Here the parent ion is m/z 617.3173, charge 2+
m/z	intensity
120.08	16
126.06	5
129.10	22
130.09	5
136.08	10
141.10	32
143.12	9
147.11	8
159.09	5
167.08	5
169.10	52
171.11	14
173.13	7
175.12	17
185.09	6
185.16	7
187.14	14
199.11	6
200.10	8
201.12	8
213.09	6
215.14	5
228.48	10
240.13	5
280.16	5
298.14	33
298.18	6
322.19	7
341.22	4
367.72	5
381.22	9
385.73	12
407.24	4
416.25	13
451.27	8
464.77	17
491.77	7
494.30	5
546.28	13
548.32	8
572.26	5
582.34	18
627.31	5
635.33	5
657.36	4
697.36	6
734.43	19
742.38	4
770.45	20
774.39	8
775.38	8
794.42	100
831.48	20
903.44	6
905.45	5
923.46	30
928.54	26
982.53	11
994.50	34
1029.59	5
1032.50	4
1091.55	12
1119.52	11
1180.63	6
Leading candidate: AAPAEPDFIFR
Confidence: confident
Alternative assignments: n/a
Error: +0.9 ppm; Bond coverage: 8 of 10; Protein match: E3 ubiquitin-protein ligase RNF169 (RNF169, Q8NCN4); Residues: 162-172; Species: Homo sapiens; Residues whose order the peaks leave open: F8-I9
Assigned peaks: 120.08 (immonium F), 175.12 (y1), 240.13 (b3), 298.14 (PAE internal), 322.19 (y2), 546.28 (y9 2+), 582.34 (y4), 697.36 (y5), 794.42 (y6), 905.45 (y7-H2O), 923.46 (y7), 994.50 (y8), 1091.55 (y9)
Probable co-eluting peptide: AQGDSLLGLGDPSLLTPPPGAKPHK, charge 4, m/z 617.34; its peaks: 147.11 (y1), 200.10 (b2), 381.22 (y3), 572.26 (b6), 734.43 (y7), 742.38 (b8), 831.48 (y8), 928.54 (y9), 1029.59 (y10)

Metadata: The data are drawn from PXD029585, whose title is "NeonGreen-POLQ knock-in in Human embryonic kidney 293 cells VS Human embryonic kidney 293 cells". The sample under study is from Homo sapiens. Experimental condition: strain: HEK-293T; material: nuclear extract; extract: mNeonGreen-Trap immunoprecipitation. Digestion was done with trypsin. Precursors were fragmented using HCD; instrument: Orbitrap Exploris 480.